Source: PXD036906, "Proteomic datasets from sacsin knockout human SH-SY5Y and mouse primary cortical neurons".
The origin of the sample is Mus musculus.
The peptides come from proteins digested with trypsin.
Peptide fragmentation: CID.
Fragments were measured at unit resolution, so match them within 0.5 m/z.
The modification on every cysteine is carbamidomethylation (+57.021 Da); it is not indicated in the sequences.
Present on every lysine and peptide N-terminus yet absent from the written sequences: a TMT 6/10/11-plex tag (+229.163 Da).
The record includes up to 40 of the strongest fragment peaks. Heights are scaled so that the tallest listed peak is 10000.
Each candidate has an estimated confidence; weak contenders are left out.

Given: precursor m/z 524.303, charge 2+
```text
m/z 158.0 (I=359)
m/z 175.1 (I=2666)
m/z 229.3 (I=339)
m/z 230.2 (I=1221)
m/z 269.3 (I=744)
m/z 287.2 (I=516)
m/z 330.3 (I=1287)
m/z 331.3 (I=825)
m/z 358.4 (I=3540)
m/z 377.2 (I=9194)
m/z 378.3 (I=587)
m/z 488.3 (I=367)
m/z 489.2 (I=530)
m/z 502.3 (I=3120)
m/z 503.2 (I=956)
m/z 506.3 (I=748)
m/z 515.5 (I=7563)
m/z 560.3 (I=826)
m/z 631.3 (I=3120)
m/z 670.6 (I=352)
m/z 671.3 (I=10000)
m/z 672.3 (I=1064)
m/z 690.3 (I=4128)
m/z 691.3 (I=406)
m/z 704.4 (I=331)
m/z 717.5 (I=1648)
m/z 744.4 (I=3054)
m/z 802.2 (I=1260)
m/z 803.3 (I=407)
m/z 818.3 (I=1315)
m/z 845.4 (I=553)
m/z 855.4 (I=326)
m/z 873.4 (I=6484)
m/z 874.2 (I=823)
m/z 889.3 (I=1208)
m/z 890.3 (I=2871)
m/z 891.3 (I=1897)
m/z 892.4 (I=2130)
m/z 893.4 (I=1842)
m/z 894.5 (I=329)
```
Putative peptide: TGTAAIER 0.99
PTMs: only the fixed ones
Matched intensity: 36%
From protein: RELT-like protein 2 (Rell2, Q8BRJ3)
Location: 214-221
Residues whose order the peaks leave open: G2-T3
Peaks accounted for: p-H2O++ 515.5; b7+ 873.4; b5+ 631.3; b6+ 744.4; y1+ 175.1; y7+ 717.5; b4+ 560.3; b7+ isotope 874.2; a7+ 845.4; b3+ 489.2; y2-NH3+ 287.2; y4+ 488.3; y1-NH3+ 158.0; b7-H2O+ 855.4